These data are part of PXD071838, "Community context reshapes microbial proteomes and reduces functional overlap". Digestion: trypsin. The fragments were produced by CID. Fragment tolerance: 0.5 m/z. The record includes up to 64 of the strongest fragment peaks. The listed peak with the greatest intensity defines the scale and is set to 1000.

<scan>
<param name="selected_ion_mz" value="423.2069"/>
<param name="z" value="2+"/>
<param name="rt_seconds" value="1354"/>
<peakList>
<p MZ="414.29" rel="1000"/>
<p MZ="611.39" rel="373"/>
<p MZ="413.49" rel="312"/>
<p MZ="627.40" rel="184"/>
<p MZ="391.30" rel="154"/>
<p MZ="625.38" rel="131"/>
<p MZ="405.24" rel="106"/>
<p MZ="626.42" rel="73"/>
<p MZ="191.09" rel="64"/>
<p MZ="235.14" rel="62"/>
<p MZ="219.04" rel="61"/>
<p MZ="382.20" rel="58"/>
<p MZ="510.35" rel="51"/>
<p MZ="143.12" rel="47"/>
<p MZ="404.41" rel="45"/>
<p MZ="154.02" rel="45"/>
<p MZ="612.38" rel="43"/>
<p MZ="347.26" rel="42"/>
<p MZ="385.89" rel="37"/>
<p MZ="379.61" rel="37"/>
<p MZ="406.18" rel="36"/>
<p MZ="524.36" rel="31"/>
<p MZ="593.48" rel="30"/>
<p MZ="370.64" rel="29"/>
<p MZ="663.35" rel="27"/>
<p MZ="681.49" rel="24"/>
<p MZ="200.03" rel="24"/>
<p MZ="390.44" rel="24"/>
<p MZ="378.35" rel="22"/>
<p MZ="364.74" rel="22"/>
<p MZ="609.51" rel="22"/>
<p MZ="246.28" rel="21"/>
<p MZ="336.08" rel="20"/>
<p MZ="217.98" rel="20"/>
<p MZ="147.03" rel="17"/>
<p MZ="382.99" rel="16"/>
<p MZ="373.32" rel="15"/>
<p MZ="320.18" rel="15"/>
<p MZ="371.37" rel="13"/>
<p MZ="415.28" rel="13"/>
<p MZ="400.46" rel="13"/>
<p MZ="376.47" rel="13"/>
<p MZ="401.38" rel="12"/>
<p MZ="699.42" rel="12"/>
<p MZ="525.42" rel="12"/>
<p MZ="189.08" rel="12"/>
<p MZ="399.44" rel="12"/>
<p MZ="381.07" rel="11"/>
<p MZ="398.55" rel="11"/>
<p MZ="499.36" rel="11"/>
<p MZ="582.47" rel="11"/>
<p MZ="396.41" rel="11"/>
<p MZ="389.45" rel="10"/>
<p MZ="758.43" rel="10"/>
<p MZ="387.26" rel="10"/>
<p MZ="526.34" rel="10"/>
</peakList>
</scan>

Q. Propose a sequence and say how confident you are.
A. SM[Oxidation]TYTVK [very strong, 99%]

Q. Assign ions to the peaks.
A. 235.14 -> b2, 246.28 -> y2, 336.08 -> b3, 347.26 -> y3, 414.29 -> parent-H2O²⁺, 510.35 -> y4, 593.48 -> y5-H2O, 611.39 -> y5, 612.38 -> y5 isotope

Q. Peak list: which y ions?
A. y2, y3, y4 and y5.

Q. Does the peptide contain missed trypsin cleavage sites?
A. None were missed.